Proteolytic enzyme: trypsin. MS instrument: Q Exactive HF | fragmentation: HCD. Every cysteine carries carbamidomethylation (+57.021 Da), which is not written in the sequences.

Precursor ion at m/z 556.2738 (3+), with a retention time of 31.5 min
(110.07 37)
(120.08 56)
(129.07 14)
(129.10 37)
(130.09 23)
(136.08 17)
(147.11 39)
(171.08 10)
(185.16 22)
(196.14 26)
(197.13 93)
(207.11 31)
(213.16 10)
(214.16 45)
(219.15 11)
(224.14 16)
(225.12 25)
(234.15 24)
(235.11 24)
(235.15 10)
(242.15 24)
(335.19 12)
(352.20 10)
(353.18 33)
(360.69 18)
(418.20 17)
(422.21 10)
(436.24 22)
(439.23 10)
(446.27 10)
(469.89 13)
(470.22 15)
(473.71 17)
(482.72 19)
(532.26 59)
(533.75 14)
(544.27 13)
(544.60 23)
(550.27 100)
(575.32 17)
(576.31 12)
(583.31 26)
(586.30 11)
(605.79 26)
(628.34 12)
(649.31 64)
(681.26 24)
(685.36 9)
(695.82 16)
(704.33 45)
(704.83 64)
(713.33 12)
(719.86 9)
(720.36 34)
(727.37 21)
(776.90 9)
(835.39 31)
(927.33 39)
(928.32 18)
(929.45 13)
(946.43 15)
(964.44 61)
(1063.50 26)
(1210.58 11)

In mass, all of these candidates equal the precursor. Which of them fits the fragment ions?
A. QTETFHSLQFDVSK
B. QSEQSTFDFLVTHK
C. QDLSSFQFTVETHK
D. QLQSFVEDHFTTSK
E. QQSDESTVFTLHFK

D, i.e. QLQSFVEDHFTTSK. Matches among the b and y ions: 2 for A, 1 for B, 1 for C, 18 for D and 1 for E.

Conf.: secure, 99%
Peak assignments: precursor-H2O³⁺ = 550.27; y_12-NH3²⁺ = 704.83; y_11²⁺ = 649.31; y_8 = 964.44; y_9²⁺ = 532.26; immonium F = 120.08; y_12-H2O²⁺ = 704.33; a_2 = 214.16; y_1 = 147.11; y_1-H2O = 129.10; immonium H = 110.07; y_6 = 720.36; b_3-NH3 = 353.18; y_7 = 835.39; int SF-CO = 207.11; y_5 = 583.31; y_9 = 1063.50; y_10²⁺ = 605.79; b_2-NH3 = 225.12; b_2 = 242.15; y_2 = 234.15; int SF = 235.11; y_1-NH3 = 130.09; y_4 = 436.24; y_8²⁺ = 482.72; y_6²⁺ = 360.69; y_7²⁺ = 418.20; y_8-H2O²⁺ = 473.71; b_2-H2O = 224.14; y_8-H2O = 946.43; b_9-H2O²⁺ = 533.75; b_8-H2O = 929.45; y_12²⁺ = 713.33; y_3 = 335.19; y_10 = 1210.58; b_5-H2O = 586.30; b_3-H2O = 352.20; b_4-H2O = 439.23; b_6-H2O = 685.36